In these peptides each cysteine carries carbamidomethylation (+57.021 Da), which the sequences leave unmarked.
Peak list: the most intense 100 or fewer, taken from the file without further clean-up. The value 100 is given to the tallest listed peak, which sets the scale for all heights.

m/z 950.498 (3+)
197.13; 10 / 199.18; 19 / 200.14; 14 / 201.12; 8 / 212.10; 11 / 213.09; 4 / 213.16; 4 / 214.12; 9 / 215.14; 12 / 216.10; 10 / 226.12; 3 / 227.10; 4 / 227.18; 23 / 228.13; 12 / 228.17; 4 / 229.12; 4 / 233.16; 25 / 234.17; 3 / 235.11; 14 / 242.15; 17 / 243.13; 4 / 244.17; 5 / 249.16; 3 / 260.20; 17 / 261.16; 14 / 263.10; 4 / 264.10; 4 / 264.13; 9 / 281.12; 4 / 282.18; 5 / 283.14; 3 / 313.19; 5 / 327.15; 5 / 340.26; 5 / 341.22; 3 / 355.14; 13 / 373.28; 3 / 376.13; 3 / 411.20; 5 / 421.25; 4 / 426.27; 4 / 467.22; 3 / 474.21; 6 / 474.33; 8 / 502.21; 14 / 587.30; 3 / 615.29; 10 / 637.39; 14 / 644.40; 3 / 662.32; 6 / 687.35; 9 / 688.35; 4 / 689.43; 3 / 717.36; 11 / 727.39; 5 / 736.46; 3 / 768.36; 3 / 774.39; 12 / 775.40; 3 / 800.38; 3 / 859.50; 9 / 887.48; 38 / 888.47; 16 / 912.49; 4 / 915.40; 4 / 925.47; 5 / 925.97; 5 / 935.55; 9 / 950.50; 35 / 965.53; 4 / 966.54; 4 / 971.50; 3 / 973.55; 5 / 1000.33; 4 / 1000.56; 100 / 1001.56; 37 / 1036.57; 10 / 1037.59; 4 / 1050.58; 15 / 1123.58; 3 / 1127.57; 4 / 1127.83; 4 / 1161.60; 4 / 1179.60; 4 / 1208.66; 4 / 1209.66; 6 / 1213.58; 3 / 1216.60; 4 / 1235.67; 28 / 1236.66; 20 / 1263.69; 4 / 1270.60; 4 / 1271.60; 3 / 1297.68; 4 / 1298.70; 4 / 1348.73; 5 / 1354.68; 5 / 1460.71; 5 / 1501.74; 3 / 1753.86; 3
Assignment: [-17.0265]-QQLNIHGLLPPCFLGQDAQVYTILK, probability 90%
Mods: cyclisation to pyroglutamate on the N-terminus; Bond coverage: 15 of 24; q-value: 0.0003; Measured neutral mass: 2848.472 Da
Explained peaks: 260.20 y2, 373.28 y3, 474.33 y4, 637.39 y5, 736.46 y6, 935.55 y8, 1050.58 y9, 1235.67 y11, 1348.73 y12, 925.47 y16++, 467.22 b4, 717.36 b6, 774.39 b7, 887.48 b8, 1000.56 b9, 1354.68 b12, 1501.74 b13, 1161.60 y10-NH3, 1179.60 b21-H2O++, 212.10 a2, 950.50 precursor+++, 341.22 int(LNI), 355.14 int(PPC), 421.25 int(IHGL), 502.21 int(PPCF), 615.29 int(PPCFL), 925.97 y16++ iso1, 1001.56 b9 iso1

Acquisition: Species sampled: Taeniopygia guttata. Recorded for this sample: run type: fraction series; extract: RIPA buffer protein extract, SDS-PAGE in-gel tryptic digest. The sample was digested using trypsin. Peptides were fragmented with HCD and the spectra were recorded on Q Exactive.